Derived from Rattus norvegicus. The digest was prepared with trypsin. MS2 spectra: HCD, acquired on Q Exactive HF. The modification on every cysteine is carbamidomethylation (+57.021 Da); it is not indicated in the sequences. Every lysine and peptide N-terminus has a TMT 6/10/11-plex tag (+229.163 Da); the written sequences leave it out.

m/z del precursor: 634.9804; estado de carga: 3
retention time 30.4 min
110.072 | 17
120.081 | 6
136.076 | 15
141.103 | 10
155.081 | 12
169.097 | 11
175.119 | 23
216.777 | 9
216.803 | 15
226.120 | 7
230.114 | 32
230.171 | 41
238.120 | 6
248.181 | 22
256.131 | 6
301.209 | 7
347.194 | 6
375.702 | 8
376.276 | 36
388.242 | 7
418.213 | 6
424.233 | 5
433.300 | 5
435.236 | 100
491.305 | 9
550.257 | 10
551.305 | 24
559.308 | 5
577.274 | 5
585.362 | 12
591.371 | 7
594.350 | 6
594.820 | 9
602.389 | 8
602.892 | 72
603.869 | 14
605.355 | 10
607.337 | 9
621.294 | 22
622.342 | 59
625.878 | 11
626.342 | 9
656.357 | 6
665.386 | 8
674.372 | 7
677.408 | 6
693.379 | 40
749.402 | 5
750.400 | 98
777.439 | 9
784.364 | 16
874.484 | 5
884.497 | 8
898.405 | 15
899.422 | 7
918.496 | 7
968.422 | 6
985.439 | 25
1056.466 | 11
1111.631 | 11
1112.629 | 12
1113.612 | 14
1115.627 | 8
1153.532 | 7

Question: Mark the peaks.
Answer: y1 +R (175.119), y3 +PY (435.236), y4 +D (550.257), y5 +A (621.294), y6 +Y (784.364), y7 +N (898.405), y8 +S (985.439), y9 +A (1056.466), y10 +P (1153.532), y10++ (577.274), b1 +A (301.209), b2 +S (388.242), b3 +Y (551.305), b4 +A (622.342), b5 +A (693.379), b6 +G (750.400), b8 +PA (918.496), y3-NH3 (418.213), y8-NH3 (968.422), a4 (594.350), a5 (665.386), internal PA-CO (141.103), internal GP (155.081), internal PA (169.097), internal AGP (226.120), internal PAS-H2O (238.120), internal PAS (256.131), imm Y (136.076), tag ion (230.171)

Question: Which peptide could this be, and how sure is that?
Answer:
#1 ASYAAGPASNYADPYR - firm

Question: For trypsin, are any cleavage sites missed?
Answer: No missed sites.

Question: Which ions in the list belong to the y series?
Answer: y1, y3, y4, y5, y6, y7, y8, y9 and y10.

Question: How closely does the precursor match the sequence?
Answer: m/z (calc) = 634.9776; error = +4.4 ppm.

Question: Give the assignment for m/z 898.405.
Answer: The m/z 898.405 peak is y7, meaning the last 7 residues (NYADPYR), charge 1+.